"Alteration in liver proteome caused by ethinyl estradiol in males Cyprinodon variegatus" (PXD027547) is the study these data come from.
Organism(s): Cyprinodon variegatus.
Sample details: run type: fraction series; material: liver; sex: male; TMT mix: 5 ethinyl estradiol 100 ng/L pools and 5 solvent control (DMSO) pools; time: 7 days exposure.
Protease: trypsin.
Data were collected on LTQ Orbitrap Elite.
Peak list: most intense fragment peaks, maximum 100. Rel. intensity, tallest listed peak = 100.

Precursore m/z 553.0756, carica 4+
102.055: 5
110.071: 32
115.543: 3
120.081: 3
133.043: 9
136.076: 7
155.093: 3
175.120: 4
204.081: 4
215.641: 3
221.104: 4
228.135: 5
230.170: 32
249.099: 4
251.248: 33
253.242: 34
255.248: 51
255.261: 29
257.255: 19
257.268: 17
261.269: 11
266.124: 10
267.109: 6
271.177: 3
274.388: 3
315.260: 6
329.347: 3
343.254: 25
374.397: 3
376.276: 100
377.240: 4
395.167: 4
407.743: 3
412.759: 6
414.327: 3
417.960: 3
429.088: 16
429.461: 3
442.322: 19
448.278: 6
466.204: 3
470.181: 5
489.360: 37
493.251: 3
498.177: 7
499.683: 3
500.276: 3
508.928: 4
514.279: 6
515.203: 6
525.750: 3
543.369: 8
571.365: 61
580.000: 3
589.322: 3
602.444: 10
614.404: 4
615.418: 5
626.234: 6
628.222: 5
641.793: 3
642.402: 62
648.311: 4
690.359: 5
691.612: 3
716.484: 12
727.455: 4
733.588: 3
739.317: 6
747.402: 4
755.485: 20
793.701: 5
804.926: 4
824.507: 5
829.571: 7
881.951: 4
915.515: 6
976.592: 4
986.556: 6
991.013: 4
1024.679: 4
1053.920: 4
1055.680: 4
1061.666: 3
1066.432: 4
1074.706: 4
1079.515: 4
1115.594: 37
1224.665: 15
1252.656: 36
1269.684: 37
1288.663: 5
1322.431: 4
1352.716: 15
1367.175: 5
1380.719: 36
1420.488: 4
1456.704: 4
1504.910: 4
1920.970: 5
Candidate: [TMT6plex]-LVEALC[Carbamidomethyl]AEHQINLIK[TMT6plex]
Confidence in the match: very high
Error: +1.2 ppm | Bonds covered: 14 of 14 | Measured neutral mass: 2208.273 Da | Stretches of unproven order: none
Peak labels: 376.276 [y_1], 489.360 [y_2], 602.444 [y_3], 716.484 [y_4], 829.571 [y_5], 343.254 [b_1], 442.322 [b_2], 571.365 [b_3], 642.402 [b_4], 755.485 [b_5], 915.515 [b_6], 986.556 [b_7], 1115.594 [b_8], 1252.656 [b_9], 1380.719 [b_10], 747.402 [b_11(2+)], 315.260 [a_1], 414.327 [a_2], 543.369 [a_3], 614.404 [a_4], 1224.665 [a_9], 1352.716 [a_10], 228.135 [internal-IN], 249.099 [internal-EH-H2O], 266.124 [internal-HQ], 267.109 [internal-EH], 395.167 [internal-EHQ], 466.204 [internal-AEHQ], 493.251 [internal-HQIN], 498.177 [internal-C[Carbamidomethyl]AEH], 102.055 [imm. E], 110.071 [imm. H], 133.043 [imm. C(cam)], 230.170 [cleaved tag]